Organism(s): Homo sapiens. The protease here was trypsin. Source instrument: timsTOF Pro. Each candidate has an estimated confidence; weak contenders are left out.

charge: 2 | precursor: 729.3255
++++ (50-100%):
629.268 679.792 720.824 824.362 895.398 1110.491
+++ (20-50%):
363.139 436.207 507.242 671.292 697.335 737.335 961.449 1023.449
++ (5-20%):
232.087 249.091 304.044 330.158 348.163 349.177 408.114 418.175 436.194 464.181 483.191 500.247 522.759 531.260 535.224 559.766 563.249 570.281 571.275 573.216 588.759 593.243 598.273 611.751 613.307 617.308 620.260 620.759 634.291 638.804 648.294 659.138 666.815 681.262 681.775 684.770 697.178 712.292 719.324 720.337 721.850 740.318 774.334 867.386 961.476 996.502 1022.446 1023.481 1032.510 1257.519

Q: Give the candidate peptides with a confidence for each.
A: VTM[Oxidation]SQASTEASSDK
Match confidence: 99%
Other candidates: none

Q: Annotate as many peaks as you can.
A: y9 = 895.398, y12++ = 629.268, y11 = 1110.491, y13++ = 679.792, y8 = 824.362, precursor-NH3++ = 720.824, y7 = 737.335, y10 = 1023.449, y5 = 507.242, y4 = 436.207, y12 = 1257.519, y3 = 349.177, b5 = 563.249, y12-NH3++ = 620.759, internal TM[Oxidation]SQ = 464.181, b3 = 348.163, b10 = 1022.446, internal TM[Oxidation] = 249.091, y7-H2O = 719.324, y12-H2O++ = 620.260, b6 = 634.291